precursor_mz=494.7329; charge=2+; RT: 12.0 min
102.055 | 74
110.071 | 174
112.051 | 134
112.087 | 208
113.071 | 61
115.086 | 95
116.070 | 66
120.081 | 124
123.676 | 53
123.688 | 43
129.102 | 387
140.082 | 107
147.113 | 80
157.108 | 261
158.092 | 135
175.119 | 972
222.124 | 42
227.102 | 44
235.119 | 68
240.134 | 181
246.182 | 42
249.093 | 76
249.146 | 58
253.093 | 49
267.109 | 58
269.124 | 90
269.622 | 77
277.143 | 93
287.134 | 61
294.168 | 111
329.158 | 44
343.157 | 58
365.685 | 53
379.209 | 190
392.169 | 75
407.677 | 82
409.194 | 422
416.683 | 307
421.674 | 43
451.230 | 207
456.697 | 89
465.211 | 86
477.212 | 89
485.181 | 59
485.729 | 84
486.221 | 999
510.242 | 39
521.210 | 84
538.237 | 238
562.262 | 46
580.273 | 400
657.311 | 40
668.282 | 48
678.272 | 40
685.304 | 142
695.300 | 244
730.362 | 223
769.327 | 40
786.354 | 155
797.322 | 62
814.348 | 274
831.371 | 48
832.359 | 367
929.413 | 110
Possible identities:
1. RHDEFER (high, 99%)
Calculated mass: 987.4522 Da | Mass error: -1.0 ppm | Intensity explained: 71% | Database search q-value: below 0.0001 | Neutral mass: 987.451 Da
Ions assigned:
102.055 | 74 [immonium E]
110.071 | 174 [immonium H]
112.051 | 134 [?]
112.087 | 208 [immonium R-NH3]
113.071 | 61 [?]
115.086 | 95 [?]
116.070 | 66 [?]
120.081 | 124 [immonium F]
123.676 | 53 [?]
123.688 | 43 [?]
129.102 | 387 [?]
140.082 | 107 [?]
147.113 | 80 [?]
157.108 | 261 [y1-H2O]
158.092 | 135 [y1-NH3]
175.119 | 972 [y1]
222.124 | 42 [?]
227.102 | 44 [?]
235.119 | 68 [?]
240.134 | 181 [?]
246.182 | 42 [?]
249.093 | 76 [?]
249.146 | 58 [?]
253.093 | 49 [internal HD]
267.109 | 58 [?]
269.124 | 90 [?]
269.622 | 77 [b4++]
277.143 | 93 [b2-NH3]
287.134 | 61 [y2-NH3]
294.168 | 111 [b2]
329.158 | 44 [?]
343.157 | 58 [b5++]
365.685 | 53 [?]
379.209 | 190 [?]
392.169 | 75 [b3-NH3]
407.677 | 82 [b6++]
409.194 | 422 [b3]
416.683 | 307 [y6++]
421.674 | 43 [?]
451.230 | 207 [y3]
456.697 | 89 [?]
465.211 | 86 [?]
477.212 | 89 [?]
485.181 | 59 [?]
485.729 | 84 [p-H2O++]
486.221 | 999 [p-NH3++]
510.242 | 39 [a4]
521.210 | 84 [b4-NH3]
538.237 | 238 [b4]
562.262 | 46 [y4-H2O]
580.273 | 400 [y4]
657.311 | 40 [a5]
668.282 | 48 [b5-NH3]
678.272 | 40 [y5-NH3]
685.304 | 142 [b5]
695.300 | 244 [y5]
730.362 | 223 [?]
769.327 | 40 [?]
786.354 | 155 [a6]
797.322 | 62 [b6-NH3]
814.348 | 274 [b6]
831.371 | 48 [?]
832.359 | 367 [y6]
929.413 | 110 [?]

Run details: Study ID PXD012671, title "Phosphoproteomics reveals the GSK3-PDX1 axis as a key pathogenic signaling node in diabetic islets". Species in the dataset: Homo sapiens and Mus musculus. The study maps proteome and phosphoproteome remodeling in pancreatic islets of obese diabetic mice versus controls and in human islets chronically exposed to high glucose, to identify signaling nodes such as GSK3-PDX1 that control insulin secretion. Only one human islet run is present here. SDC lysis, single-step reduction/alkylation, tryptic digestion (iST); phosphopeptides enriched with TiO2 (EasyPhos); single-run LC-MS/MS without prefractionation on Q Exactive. Sample details: material: pancreatic islets. The proteins had been digested by trypsin. Data were collected with HCD fragmentation on Q Exactive.